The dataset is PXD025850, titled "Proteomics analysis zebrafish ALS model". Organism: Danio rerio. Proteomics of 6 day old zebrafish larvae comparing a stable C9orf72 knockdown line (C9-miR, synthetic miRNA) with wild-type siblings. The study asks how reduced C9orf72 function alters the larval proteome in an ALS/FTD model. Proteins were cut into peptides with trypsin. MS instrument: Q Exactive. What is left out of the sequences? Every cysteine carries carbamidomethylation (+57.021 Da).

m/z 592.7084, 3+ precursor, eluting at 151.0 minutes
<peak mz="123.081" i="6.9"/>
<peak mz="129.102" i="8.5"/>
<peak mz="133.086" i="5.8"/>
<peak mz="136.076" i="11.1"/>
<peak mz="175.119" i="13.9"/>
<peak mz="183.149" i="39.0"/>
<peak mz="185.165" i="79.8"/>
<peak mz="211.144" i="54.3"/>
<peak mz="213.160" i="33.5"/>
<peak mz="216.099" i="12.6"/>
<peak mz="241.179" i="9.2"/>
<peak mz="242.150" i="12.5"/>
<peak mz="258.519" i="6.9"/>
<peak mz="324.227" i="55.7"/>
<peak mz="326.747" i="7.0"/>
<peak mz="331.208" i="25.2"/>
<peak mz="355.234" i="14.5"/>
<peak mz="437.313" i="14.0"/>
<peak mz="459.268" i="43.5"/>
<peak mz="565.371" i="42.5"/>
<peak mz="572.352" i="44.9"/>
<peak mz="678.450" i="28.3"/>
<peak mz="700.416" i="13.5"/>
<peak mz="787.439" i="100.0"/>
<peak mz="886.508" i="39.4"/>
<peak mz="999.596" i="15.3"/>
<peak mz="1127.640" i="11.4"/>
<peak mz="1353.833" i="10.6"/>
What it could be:
* VIPLLLQLVSQIQGVR (prob. 0.99)
Precursor error: +0.0 ppm | Cleavages seen: 11 of 15 | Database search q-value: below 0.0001 | Protein's organism: Danio rerio
Peak identities:
* 175.119 = y1
* 183.149 = IP-CO internal
* 185.165 = a2
* 211.144 = IP internal
* 213.160 = b2
* 216.099 = SQ internal
* 242.150 = LQ internal
* 324.227 = IPL internal
* 331.208 = y3
* 355.234 = LLQ internal
* 437.313 = IPLL internal
* 459.268 = y4
* 565.371 = PLLLQ internal
* 572.352 = y5
* 700.416 = y6
* 787.439 = y7
* 886.508 = y8
* 999.596 = y9
* 1127.640 = y10
* 1353.833 = y12